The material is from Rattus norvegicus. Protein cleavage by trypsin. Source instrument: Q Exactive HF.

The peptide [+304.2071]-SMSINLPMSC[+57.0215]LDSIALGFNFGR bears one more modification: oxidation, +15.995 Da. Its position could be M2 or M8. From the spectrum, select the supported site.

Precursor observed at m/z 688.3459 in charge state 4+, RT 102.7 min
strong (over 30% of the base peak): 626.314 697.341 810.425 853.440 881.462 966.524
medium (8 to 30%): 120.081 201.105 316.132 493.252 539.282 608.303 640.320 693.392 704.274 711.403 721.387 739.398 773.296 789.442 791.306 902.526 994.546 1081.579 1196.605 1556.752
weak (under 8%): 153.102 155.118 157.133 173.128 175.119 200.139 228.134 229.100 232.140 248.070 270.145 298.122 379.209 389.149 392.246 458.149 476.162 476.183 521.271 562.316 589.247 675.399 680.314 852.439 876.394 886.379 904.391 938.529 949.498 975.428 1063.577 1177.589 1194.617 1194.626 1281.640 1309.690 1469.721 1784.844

The modification resides on M2; written in full, [+304.2071]-SM[+15.9949]SINLPMSC[+57.0215]LDSIALGFNFGR. Evidence: b3 at 626.314, b5 at 853.440 and b6 at 966.524. Fits M2. Does not fit M8.

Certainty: very strong, 99%
What each peak is:
m/z 120.081: F immonium
m/z 175.119: y1
m/z 200.139: internal-IN-CO
m/z 201.105: internal-PM-CO
m/z 228.134: internal-IN
m/z 229.100: internal-PM
m/z 232.140: y2
m/z 248.070: internal-SC[+57.0215]
m/z 298.122: internal-PMS-H2O
m/z 316.132: internal-PMS
m/z 379.209: y3
m/z 389.149: internal-C[+57.0215]LD
m/z 392.246: b1
m/z 476.162: internal-PMSC[+57.0215]
m/z 476.183: internal-SC[+57.0215]LD
m/z 493.252: y4
m/z 521.271: b2-H2O
m/z 539.282: b2
m/z 562.316: b3-CH4SO
m/z 589.247: internal-PMSC[+57.0215]L
m/z 608.303: b3-H2O
m/z 626.314: b3
m/z 640.320: y5
m/z 675.399: b4-CH4SO
m/z 680.314: y6-NH3
m/z 697.341: y6
m/z 704.274: internal-PMSC[+57.0215]LD
m/z 711.403: a4
m/z 721.387: b4-H2O
m/z 739.398: b4
m/z 789.442: b5-CH4SO
m/z 810.425: y7
m/z 853.440: b5
m/z 881.462: y8
m/z 902.526: b6-CH4SO
m/z 938.529: a6
m/z 949.498: b6-NH3
m/z 966.524: b6
m/z 994.546: y9
m/z 1063.577: b7
m/z 1081.579: y10
m/z 1177.589: b8-NH3
m/z 1194.617: b8
m/z 1196.605: y11
m/z 1281.640: b9
m/z 1309.690: y12
m/z 1469.721: y13
m/z 1556.752: y14
m/z 1784.844: y16